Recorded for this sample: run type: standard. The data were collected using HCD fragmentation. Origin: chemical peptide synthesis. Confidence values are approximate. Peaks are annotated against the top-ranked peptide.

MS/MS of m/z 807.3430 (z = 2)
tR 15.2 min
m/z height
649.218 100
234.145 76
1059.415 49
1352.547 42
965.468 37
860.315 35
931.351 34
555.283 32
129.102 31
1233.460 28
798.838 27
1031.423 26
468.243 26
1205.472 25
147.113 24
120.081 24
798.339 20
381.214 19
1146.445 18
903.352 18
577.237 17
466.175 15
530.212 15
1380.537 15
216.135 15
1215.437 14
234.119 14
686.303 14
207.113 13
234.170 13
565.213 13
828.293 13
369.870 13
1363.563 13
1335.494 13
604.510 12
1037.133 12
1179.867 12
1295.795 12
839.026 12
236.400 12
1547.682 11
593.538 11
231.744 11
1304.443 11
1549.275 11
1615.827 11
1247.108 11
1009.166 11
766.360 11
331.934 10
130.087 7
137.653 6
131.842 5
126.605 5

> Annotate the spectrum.
147.113 [y1 +K], 234.145 [y2 +S], 381.214 [y3 +F], 468.243 [y4 +S], 555.283 [y5 +S], 965.468 [y9], 649.218 [b5], 860.315 [b7 +PN], 931.351 [b8 +A], 466.175 [b8++], 1059.415 [b9 +Q], 530.212 [b9++], 1146.445 [b10 +S], 1233.460 [b11 +S], 1380.537 [b12 +F], 129.102 [y1-H2O], 130.087 [y1-NH3], 216.135 [y2-H2O], 565.213 [b10-NH3++], 903.352 [a8], 1205.472 [a11], 1352.547 [a12], 798.339 [precursor-H2O++], 798.838 [precursor-NH3++], 120.081 [immonium F]

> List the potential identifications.
GC[Carbamidomethyl]C[Carbamidomethyl]RDPNAQSSFSK (confident)

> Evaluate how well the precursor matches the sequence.
Using the theoretical m/z of 807.3434, one obtains an error of -0.5 ppm.

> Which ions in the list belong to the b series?
b5, b7, b8, b9, b10, b11 and b12.